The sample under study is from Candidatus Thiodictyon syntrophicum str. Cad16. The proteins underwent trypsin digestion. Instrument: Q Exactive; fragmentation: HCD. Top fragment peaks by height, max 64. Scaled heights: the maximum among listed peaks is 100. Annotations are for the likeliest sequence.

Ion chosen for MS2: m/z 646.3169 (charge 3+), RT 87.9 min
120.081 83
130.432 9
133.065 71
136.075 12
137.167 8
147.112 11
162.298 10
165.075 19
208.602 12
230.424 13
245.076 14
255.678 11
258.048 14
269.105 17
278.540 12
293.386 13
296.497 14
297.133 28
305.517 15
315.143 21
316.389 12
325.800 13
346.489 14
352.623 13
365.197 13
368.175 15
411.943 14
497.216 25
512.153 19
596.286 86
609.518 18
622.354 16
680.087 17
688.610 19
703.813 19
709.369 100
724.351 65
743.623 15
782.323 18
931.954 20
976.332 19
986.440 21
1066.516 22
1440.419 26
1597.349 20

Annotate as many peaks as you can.
120.081 imm. F, 136.075 imm. Y, 147.112 y1, 245.076 int(ED), 269.105 b2, 368.175 b3, 497.216 b4, 596.286 b5, 709.369 b6, 724.351 y6, 986.440 y8, 1066.516 b9

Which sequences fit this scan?
HMVEVLIEDFGYEDLK (prob. 99%)

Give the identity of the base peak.
m/z 709.369 is identified as b6, representing the first 6 residues (HMVEVL), charge 1+.

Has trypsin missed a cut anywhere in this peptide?
Missed cleavages: none.

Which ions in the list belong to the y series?
y1, y6 and y8.